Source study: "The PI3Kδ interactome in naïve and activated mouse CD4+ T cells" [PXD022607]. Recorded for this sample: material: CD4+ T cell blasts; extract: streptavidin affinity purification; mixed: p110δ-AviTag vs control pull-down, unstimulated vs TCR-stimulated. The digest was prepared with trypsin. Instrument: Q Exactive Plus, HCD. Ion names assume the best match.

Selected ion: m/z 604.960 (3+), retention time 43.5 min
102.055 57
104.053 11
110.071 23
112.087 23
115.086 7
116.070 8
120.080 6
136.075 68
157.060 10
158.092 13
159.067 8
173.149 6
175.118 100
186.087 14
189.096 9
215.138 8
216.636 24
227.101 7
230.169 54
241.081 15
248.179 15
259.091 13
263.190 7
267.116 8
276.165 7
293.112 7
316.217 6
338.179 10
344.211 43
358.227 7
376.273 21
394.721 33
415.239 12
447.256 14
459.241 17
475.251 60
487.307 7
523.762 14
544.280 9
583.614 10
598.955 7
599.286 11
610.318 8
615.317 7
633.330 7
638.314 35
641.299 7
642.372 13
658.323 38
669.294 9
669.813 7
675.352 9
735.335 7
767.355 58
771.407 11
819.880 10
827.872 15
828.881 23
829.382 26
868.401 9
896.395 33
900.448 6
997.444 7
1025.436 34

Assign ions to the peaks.
175.118 (y1) | 136.075 (imm. Y) | 475.251 (b2) | 767.355 (b4) | 102.055 (imm. E) | 230.169 (whole tag) | 344.211 (b1) | 658.323 (y5-NH3) | 638.314 (b3) | 1025.436 (b6) | 394.721 (y6²⁺) | 896.395 (b5) | 216.636 (y3²⁺) | 112.087 (imm. R-NH3) | 459.241 (y7²⁺) | 241.081 (internal EE-H2O) | 523.762 (y8²⁺) | 447.256 (a2) | 259.091 (internal EE) | 158.092 (y1-NH3) | 415.239 (y3-NH3) | 771.407 (y6-NH3) | 599.286 (parent-NH3³⁺) | 104.053 (imm. M) | 338.179 (y5²⁺) | 819.880 (b11²⁺) | 544.280 (y4-NH3) | 675.352 (y5) | 868.401 (a5) | 610.318 (a3) | 669.813 (y10²⁺) | 997.444 (a6) | 598.955 (parent-H2O³⁺) | 735.335 (y11²⁺) | 293.112 (internal YE) | 900.448 (y7-NH3) | 316.217 (a1)

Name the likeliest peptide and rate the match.
(tmt)-NMYEEEINETRR
Reliability: confident, 99%
Alternatives: none close

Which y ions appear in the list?
y1, y3, y5, y6, y7, y8, y10 and y11.

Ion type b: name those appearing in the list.
b1, b2, b3, b4, b5, b6 and b11.

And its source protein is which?
Lamin-B1 (Lmnb1, P14733), residues 211 to 222.

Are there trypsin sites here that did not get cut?
Yes: after R11 (1 in all).